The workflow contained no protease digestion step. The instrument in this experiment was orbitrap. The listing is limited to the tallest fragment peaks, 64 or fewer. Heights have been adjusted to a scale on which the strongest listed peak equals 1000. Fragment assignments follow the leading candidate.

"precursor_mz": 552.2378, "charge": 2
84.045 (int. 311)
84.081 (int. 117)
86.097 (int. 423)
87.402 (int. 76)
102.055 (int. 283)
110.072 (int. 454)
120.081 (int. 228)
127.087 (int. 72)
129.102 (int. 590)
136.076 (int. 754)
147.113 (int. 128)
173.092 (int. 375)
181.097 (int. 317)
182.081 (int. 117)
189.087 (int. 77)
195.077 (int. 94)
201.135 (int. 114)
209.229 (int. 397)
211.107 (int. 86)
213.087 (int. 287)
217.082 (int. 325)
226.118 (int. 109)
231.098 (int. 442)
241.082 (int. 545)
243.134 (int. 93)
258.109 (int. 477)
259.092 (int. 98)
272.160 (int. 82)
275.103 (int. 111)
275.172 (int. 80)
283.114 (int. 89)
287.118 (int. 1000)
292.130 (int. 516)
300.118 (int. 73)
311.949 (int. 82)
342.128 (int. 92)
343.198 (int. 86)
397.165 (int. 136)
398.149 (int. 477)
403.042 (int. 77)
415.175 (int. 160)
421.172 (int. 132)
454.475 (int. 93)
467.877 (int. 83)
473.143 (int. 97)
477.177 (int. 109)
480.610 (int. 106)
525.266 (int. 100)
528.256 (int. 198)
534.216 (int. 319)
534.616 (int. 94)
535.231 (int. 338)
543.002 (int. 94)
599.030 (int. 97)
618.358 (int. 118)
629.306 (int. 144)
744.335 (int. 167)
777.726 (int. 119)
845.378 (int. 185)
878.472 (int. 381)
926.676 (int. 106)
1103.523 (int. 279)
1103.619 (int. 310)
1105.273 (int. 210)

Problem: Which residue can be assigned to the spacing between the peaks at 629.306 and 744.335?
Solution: The spacing comes out at 115.029. That corresponds to aspartate (D), residue mass 115.027.

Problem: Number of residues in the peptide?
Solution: Residues: 9.

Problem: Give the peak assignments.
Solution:
287.12,y_2 +HM
415.18,y_3 +Q
528.26,y_4 +I
629.31,y_5 +T
744.34,y_6 +D
845.38,y_7 +T
259.09,b_2 +EE
397.17,y_3-18
398.15,y_3-17
241.08,b_2-18
342.13,b_3-18
102.06,a_1
231.10,a_2
343.20,int(TIQ)
84.05,immonium E-18
86.10,immonium L/I
110.07,immonium H

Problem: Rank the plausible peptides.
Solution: EETDTIQHM (firm)

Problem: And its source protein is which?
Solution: Carnitine O-palmitoyltransferase 1, liver isoform (CPT1A, P50416), residues 320 to 328.

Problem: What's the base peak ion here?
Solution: The peak at m/z 287.118 belongs to y_2, i.e. the last 2 residues (HM), charge 1+.